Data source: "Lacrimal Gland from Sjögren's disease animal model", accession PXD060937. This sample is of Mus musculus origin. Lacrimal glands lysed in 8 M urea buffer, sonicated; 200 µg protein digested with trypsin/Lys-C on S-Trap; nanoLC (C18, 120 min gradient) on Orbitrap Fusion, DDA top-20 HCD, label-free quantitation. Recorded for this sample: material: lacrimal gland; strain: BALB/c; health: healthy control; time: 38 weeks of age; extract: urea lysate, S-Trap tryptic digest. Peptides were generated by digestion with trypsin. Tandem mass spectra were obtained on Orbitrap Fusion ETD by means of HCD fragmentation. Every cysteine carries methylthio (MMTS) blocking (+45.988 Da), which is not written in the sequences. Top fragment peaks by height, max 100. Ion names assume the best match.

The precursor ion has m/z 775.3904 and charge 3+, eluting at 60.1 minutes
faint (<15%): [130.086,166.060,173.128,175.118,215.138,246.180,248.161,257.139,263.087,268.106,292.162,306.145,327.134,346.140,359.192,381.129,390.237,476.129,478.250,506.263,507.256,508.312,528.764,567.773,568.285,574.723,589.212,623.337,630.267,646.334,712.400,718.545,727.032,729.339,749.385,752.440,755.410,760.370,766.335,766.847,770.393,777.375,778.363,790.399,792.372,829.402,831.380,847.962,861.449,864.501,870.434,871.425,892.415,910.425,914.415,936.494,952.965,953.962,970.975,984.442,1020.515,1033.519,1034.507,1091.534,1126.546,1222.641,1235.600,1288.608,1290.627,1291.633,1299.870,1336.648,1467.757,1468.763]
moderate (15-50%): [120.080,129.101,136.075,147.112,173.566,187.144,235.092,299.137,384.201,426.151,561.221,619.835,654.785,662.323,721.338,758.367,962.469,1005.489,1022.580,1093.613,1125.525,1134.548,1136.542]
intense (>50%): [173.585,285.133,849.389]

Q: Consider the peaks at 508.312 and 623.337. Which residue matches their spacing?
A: Gap: 115.025 | Match: aspartate (D) | Residue mass: 115.027

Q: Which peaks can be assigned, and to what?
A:
147.112 y1
246.180 y2
173.128 y3++
508.312 y4
623.337 y5
1022.580 y9
1093.613 y10
1467.757 y14
970.975 y18++
1020.515 y19++
285.133 b2
384.201 b3
630.267 b5
729.339 b6
914.415 b8
129.101 y1-H2O
130.086 y1-NH3
962.469 y18-NH3++
778.363 b15-H2O++
257.139 a2
346.140 int(VMD)
120.080 Imm-F
136.075 Imm-Y
1468.763 y14 M+1

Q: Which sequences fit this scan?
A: FHVMDVQGSTEASAIKDYVVK
Match probability: 0.99
Alternative assignments: none in contention

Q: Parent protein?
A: Protein disulfide-isomerase A4 (Pdia4, P08003), residues 364 to 384.

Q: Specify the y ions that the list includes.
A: y1, y2, y3, y4, y5, y9, y10, y14, y18 and y19.

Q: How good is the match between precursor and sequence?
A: Calculated m/z 775.3912 implies an error of -1.1 ppm.